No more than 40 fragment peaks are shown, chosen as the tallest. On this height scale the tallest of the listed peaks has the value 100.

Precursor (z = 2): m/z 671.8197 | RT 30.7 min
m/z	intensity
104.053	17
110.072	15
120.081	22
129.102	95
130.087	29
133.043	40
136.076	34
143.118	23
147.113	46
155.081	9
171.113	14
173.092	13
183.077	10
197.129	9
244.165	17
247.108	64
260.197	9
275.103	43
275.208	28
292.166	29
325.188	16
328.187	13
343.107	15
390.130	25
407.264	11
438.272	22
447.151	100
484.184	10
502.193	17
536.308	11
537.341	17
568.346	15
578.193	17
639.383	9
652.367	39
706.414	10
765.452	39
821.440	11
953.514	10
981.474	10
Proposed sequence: (pyro)-QYDGMIDVYKK
ID confidence: firm, 99%
Also possible: n/a
Mods: cyclisation to pyroglutamate on the N-terminus | Molecular formula: C61H91N13O19S | Theoretical neutral mass: 1341.6275 Da | Precursor mass error: -2.0 ppm | Share of listed intensity explained: 68% | Bond coverage: 9 of 10 | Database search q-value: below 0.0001 | Source protein: ADP/ATP translocase (A0A068Y8Z3) | Taxon: Echinococcus multilocularis | Stretches of unproven order: Q1-Y2
Interpreted peaks:
147.113	y1
275.208	y2
438.272	y3
537.341	y4
652.367	y5
765.452	y6
953.514	y8
275.103	b2
390.130	b3
447.151	b4
578.193	b5
129.102	y1-H2O
130.087	y1-NH3
247.108	a2
292.166	int(YK)
328.187	int(IDV)
104.053	immonium M
136.076	immonium Y

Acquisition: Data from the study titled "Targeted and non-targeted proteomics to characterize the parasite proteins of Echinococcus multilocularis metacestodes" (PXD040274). In terms of species, the sample is from Echinococcus multilocularis. Experimental condition: material: metacestode vesicle tissue; method: nanoLC C18, Q Exactive, data-dependent label-free. For digestion, trypsin was used. Tandem mass spectra were obtained by HCD.